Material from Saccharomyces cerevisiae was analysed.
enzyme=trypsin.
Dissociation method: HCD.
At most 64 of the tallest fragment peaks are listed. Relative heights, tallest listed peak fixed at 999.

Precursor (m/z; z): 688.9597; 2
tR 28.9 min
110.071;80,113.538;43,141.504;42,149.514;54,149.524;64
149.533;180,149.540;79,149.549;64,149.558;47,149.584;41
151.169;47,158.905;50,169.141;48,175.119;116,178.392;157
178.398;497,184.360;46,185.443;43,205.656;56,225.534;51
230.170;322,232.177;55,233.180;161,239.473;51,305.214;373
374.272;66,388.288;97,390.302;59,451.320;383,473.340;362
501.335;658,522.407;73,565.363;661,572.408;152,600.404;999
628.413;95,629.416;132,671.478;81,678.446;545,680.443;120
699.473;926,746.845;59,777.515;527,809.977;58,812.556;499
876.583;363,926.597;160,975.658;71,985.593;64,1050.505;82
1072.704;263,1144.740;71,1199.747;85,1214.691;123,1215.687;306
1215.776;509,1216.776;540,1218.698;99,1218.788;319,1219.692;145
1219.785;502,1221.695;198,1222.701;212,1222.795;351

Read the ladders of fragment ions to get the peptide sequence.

A precursor at m/z 688.9597 with charge 2+ means a neutral mass of 1375.905 Da.

y ladder, read from the C-terminal end, beginning with water plus a proton (19.018):
y1 451.320: +432.302 = K(+304.21)
y2 565.363: +114.043 = N
y3 678.446: +113.083 = L/I
y4 777.515: +99.069 = V
y5 876.583: +99.068 = V
y6 975.658: +99.075 = V
Gap between the last y ion and the whole peptide (MH+): 401.25 = P with the terminal +304.21

Reading the b ions from the N-terminus, with a proton (1.007) as the start:
b2 501.335: +500.328 = a gap that could be P + V, after taking off the terminal +304.21
b3 600.404: +99.069 = V
b4 699.473: +99.069 = V
b5 812.556: +113.083 = L/I
b6 926.597: +114.041 = N
Last b -> MH+ - H2O (whole peptide): 432.30 = K(+304.21)

We match the spectrum to [+304.2071]-PVVVINK[+304.2071], calculated mass 1375.905 Da. Telling L from I takes more than these masses.

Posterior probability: 99%
Ion assignments:
mz,ion
451.32,y_1+
565.36,y_2+
678.45,y_3+
777.52,y_4+
876.58,y_5+
975.66,y_6+
501.34,b_2+
600.40,b_3+
699.47,b_4+
812.56,b_5+
926.60,b_6+
374.27,a_1+
473.34,a_2+
572.41,a_3+
671.48,a_4+
680.44,p-NH3++
305.21,intact tag